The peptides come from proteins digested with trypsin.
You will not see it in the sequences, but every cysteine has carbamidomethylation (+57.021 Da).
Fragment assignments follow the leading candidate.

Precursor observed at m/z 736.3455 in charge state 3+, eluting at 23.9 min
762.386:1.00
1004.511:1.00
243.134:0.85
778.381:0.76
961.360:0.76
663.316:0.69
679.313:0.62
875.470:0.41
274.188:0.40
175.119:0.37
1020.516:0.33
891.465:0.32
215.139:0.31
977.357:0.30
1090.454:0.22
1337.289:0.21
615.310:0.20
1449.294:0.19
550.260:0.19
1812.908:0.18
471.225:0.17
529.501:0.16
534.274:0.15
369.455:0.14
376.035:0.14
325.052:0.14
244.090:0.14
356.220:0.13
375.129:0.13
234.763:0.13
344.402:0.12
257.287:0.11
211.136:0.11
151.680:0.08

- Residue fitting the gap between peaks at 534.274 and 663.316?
  The interval measures 129.042 and matches glutamate (E), residue mass 129.043.

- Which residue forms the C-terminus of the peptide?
  R, arginine.

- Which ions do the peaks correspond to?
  [(175.119, "y1+"), (215.139, "int. EL-CO"), (243.134, "int. EL"), (244.090, "b2+"), (274.188, "y2+"), (356.220, "int. ELL"), (534.274, "y4+"), (663.316, "y5+"), (762.386, "y6+"), (875.470, "y7+"), (977.357, "b8+"), (1004.511, "y8+"), (1090.454, "b9+")]

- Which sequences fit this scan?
  QDM[Oxidation]VDDQELLELVEMEVR
Confidence in the match: 0.98

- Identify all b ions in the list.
  b2, b8 and b9.

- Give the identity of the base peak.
  For m/z 762.386, the assignment is y6+: the last 6 residues (VEMEVR), charge 1+.

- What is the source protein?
  Elongation factor Tu (tuf, P56003, Helicobacter pylori), residues 138 to 155.

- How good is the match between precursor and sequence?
  +0.6 ppm, based on a calculated m/z of 736.3451.